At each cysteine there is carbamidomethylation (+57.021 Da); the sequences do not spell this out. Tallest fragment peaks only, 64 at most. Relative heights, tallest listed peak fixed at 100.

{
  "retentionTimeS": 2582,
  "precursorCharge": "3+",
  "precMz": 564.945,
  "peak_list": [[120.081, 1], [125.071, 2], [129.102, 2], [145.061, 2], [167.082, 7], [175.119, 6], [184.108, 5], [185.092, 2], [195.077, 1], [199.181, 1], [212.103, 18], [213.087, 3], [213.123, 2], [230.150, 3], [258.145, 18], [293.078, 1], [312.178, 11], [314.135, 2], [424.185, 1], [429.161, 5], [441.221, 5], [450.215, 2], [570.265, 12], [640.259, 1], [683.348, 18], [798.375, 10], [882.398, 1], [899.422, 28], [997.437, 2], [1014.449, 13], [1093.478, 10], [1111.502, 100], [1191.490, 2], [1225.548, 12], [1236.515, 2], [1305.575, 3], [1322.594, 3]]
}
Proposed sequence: SGILPNPDTDIEEHR (confidence 0.99)
Modifications: none; Explained intensity: 90%; Bonds covered: 13 of 14; Observed mass: 1691.813 Da; Order not shown by the fragments: S1-G2
Annotation:
145.061: b2+
175.119: y1+
184.108: internal PN-CO
185.092: internal PD-CO
212.103: internal PN
213.087: internal PD
230.150: a3+
258.145: b3+
312.178: y2+
314.135: internal PDT
424.185: internal PNPD
429.161: internal PDTD
441.221: y3+
450.215: y7++
570.265: y4+
640.259: internal PNPDTD
683.348: y5+
798.375: y6+
882.398: y7-NH3+
899.422: y7+
1014.449: y8+
1111.502: y9+
1225.548: y10+
1305.575: y11-NH3+
1322.594: y11+

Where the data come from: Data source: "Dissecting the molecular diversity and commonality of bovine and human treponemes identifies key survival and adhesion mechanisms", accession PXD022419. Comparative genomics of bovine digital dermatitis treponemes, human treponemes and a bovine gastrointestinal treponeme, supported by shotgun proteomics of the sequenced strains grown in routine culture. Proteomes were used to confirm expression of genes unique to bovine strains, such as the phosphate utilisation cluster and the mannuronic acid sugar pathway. Experimental condition: organism: Treponema phagedenis; material: cell pellet. For digestion, trypsin was used. The instrument was Q Exactive.